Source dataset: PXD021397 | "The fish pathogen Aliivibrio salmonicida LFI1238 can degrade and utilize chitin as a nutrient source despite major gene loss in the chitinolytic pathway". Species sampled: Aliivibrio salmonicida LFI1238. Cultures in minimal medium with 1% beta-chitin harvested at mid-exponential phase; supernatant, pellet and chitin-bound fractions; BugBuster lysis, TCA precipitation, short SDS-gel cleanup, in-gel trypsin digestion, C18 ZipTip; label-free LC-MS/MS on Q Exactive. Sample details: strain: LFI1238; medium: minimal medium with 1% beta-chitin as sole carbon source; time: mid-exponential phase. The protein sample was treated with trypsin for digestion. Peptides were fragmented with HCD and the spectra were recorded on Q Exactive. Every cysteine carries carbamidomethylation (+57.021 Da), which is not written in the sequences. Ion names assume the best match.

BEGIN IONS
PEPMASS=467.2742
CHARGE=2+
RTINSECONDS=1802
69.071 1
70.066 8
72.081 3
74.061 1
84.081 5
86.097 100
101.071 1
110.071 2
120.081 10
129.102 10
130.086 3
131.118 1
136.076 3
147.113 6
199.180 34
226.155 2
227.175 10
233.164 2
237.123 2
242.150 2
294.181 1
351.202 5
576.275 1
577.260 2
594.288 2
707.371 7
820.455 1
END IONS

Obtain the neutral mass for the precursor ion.
That works out to 932.534 Da: (m/z − 1.00728) × 2.

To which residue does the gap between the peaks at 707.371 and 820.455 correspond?
It works out to 113.084, which fits leucine or isoleucine (L/I) (residue mass 113.084).

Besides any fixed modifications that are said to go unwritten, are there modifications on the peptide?
No modifications to list.

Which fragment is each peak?
m/z 84.081: imm(K-NH3)
m/z 86.097: imm(L/I)
m/z 101.071: imm(Q)
m/z 120.081: imm(F)
m/z 129.102: y1-H2O
m/z 130.086: y1-NH3
m/z 147.113: y1
m/z 199.180: a2
m/z 227.175: b2
m/z 242.150: int IQ
m/z 294.181: y2
m/z 351.202: y3
m/z 576.275: y5-H2O
m/z 577.260: y5-NH3
m/z 594.288: y5
m/z 707.371: y6
m/z 820.455: y7

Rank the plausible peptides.
LLIQDGFK, 0.99